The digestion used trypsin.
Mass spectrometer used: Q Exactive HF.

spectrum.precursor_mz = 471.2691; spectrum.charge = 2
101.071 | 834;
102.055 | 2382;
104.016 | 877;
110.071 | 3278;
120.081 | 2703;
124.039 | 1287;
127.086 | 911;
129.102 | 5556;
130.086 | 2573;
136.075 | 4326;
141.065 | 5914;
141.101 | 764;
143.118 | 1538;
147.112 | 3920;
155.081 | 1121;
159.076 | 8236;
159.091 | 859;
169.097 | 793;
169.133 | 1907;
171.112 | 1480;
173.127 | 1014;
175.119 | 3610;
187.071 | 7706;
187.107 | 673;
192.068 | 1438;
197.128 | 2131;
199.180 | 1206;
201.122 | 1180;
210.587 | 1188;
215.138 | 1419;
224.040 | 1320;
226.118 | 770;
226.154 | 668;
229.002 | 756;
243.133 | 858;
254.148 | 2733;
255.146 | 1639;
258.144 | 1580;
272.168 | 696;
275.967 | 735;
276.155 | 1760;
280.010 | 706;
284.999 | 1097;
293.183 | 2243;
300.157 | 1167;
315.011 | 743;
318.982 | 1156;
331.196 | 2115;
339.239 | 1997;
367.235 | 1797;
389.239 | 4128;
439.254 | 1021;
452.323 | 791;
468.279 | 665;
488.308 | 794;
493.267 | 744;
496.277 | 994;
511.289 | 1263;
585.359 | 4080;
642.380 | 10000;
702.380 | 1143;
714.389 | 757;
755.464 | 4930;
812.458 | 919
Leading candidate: GELGPVLEK
Probability correct: 99%
Competing matches: none close
Error: +0.7 ppm
Matched intensity: 59%
Bond coverage: 7 of 8
Precursor neutral mass: 940.524 Da
Residues the ladder does not order: G1-E2
Fragment matches:
m/z 147.112: y1
m/z 276.155: y2
m/z 389.239: y3
m/z 488.308: y4
m/z 585.359: y5
m/z 293.183: y5++
m/z 642.380: y6
m/z 755.464: y7
m/z 187.071: b2
m/z 300.157: b3
m/z 129.102: y1-H2O
m/z 130.086: y1-NH3
m/z 258.144: y2-H2O
m/z 159.076: a2
m/z 127.086: GP-CO internal
m/z 143.118: LG-CO internal
m/z 155.081: GP internal
m/z 169.133: PV-CO internal
m/z 171.112: LG internal
m/z 197.128: PV internal
m/z 215.138: EL-CO internal
m/z 243.133: EL internal
m/z 254.148: GPV internal
m/z 367.235: LGPV internal
m/z 439.254: PVLE internal
m/z 102.055: E immonium